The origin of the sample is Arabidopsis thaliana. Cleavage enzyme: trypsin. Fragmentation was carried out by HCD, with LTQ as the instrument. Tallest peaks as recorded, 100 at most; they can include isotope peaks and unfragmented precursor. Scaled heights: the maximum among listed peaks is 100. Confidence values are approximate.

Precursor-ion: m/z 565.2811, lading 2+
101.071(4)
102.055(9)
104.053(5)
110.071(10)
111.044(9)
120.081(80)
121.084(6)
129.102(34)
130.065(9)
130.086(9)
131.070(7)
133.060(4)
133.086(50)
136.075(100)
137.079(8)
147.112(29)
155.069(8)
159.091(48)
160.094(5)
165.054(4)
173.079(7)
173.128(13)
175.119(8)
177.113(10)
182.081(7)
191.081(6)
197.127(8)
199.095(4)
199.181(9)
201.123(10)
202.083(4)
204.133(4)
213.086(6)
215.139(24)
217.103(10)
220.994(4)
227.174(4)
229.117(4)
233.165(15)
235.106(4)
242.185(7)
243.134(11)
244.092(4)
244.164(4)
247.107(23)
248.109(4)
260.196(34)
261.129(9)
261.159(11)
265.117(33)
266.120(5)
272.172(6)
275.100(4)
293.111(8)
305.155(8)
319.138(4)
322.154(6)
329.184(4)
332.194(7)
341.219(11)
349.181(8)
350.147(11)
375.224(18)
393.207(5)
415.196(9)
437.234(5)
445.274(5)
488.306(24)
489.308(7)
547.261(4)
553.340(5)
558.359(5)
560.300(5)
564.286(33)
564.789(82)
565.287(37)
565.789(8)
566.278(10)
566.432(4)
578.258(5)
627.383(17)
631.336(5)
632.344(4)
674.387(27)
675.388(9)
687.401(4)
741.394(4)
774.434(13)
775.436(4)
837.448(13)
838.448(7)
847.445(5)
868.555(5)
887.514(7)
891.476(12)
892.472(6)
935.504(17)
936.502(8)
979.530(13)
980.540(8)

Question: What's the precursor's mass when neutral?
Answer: The m/z less the proton mass (1.00728), all multiplied by 2, is 1128.548 Da.

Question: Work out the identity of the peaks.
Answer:
- 102.055: a1+
- 129.102: y1-H2O+
- 130.086: y1-NH3+
- 136.075: imm. Y
- 137.079: imm. Y isotope
- 147.112: y1+
- 159.091: imm. W
- 160.094: imm. W isotope
- 242.185: y2-H2O+
- 260.196: y2+
- 265.117: a2+
- 266.120: a2+ isotope
- 275.100: b2-H2O+
- 293.111: b2+
- 329.184: y5-NH3++
- 375.224: y3+
- 415.196: internal WLD
- 488.306: y4+
- 489.308: y4+ isotope
- 578.258: internal YWLD
- 674.387: y5+
- 675.388: y5+ isotope
- 837.448: y6+
- 838.448: y6+ isotope

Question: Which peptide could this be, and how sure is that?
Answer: {"EYYWLDLK": "99%"}